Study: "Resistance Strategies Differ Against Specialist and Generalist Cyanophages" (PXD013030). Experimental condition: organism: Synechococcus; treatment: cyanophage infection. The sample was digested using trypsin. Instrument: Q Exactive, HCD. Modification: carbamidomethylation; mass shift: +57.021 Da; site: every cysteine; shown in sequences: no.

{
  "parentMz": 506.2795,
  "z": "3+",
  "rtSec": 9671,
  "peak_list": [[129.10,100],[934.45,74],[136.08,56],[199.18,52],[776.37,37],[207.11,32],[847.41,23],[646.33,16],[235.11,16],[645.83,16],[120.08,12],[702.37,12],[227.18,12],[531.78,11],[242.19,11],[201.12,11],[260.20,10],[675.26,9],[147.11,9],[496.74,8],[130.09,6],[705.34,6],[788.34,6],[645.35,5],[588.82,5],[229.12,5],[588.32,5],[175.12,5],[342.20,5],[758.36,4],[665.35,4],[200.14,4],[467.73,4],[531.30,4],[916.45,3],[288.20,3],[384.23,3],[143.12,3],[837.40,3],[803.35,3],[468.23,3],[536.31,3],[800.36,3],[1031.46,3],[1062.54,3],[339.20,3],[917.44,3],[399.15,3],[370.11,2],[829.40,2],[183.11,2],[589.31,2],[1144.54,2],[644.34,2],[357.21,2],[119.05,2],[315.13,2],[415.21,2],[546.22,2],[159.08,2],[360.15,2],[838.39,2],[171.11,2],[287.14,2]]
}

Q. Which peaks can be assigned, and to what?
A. 129.10 = y1-H2O+; 934.45 = y8+; 199.18 = a2+; 646.33 = y11++ isotope; 645.83 = y11++; 120.08 = imm(F); 702.37 = y12++; 227.18 = b2+; 531.78 = y9++; 242.19 = y2-H2O+; 260.20 = y2+; 675.26 = internal PGDEFE; 147.11 = y1+; 130.09 = y1-NH3+; 588.82 = y10++ isotope; 588.32 = y10++; 342.20 = b3+; 665.35 = y5+; 467.73 = y8++; 916.45 = y8-H2O+; 837.40 = y7+; 536.31 = y4+; 1062.54 = y9+; 399.15 = internal PGDE; 357.21 = internal DLK; 546.22 = internal PGDEF

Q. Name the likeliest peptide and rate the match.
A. LLDLKPGDEFEIK
Chance of being right: 0.99

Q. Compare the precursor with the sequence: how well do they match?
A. Error -1.2 ppm vs. calculated m/z 506.2801.

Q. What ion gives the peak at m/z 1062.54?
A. m/z 1062.54 = y9+; the last 9 residues (KPGDEFEIK), charge 1+.

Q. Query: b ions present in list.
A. b2 and b3.

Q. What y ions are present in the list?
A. y1, y2, y4, y5, y7, y8, y9, y10, y11 and y12.